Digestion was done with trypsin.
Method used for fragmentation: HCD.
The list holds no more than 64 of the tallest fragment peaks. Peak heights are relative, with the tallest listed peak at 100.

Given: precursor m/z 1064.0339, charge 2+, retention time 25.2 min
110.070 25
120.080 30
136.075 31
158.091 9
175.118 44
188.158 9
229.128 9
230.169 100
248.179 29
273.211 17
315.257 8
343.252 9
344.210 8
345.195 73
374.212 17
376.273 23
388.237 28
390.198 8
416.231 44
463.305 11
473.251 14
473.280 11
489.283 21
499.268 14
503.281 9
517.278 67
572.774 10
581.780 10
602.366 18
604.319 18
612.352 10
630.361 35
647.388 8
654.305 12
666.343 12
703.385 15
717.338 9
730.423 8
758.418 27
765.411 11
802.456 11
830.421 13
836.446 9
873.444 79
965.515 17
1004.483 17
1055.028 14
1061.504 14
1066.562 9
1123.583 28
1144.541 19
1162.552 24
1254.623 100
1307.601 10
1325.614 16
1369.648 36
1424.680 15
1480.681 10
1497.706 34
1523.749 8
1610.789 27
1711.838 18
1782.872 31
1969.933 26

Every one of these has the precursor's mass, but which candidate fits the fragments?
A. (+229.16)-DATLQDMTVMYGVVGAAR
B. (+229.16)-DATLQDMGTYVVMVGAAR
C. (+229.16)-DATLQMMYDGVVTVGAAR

B, sequence (+229.16)-DATLQDMGTYVVMVGAAR. A count of matched b and y ions gives 17 for A, 27 for B and 13 for C.

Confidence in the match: almost certain, 99%
What each peak is:
tag ion: 230.169
y12: 1254.623
b6: 873.444
b1: 345.195
b3: 517.278
b2: 416.231
y1: 175.118
y13: 1369.648
b4: 630.361
y14: 1497.706
y17: 1782.872
Imm-Y: 136.075
a2: 388.237
y11: 1123.583
b5: 758.418
y15: 1610.789
b9: 1162.552
a3: 489.283
b9-H2O: 1144.541
a4: 602.366
y16: 1711.838
y6: 604.319
y9: 965.515
y4: 374.212
b7: 1004.483
b10: 1325.614
y7: 703.385
b11: 1424.680
b8: 1061.504
precursor-H2O++: 1055.028
b3-H2O: 499.268
y8: 802.456
y5: 473.280
y14-NH3: 1480.681
b10-H2O: 1307.601
b4-H2O: 612.352
y1-NH3: 158.091
y2-NH3: 229.128
y10: 1066.562
a5: 730.423
b12: 1523.749